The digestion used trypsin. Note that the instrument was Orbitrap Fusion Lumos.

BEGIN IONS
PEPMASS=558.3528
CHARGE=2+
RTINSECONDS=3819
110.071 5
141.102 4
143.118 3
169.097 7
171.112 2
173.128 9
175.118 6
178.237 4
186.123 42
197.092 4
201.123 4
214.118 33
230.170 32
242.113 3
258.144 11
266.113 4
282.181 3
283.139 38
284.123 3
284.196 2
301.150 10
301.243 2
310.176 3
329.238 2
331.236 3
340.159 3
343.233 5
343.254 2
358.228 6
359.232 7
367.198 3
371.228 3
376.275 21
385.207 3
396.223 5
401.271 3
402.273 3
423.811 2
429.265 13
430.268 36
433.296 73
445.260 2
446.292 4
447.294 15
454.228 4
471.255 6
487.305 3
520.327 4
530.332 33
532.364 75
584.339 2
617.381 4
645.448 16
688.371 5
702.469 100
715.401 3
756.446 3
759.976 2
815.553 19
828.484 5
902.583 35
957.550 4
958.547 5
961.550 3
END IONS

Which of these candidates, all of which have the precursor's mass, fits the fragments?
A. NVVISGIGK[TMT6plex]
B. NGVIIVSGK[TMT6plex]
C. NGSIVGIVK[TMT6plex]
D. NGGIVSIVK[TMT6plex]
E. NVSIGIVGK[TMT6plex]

E

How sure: 0.99
Labelled peaks: y5 702.469; y3 532.364; y2 433.296; a2 186.123; b3-18 283.139; y7 902.583; b2 214.118; tag ion 230.170; y1 376.275; y6 815.553; y4 645.448; SIG internal 258.144; b3 301.150; SI-28 internal 173.128; b5 471.255; b4-18 396.223; SI internal 201.123; b5-17 454.228; b2-17 197.092; SIGI internal 371.228; b3-17 284.123; IG-28 internal 143.118; IG internal 171.112; b6 584.339; IGI internal 284.196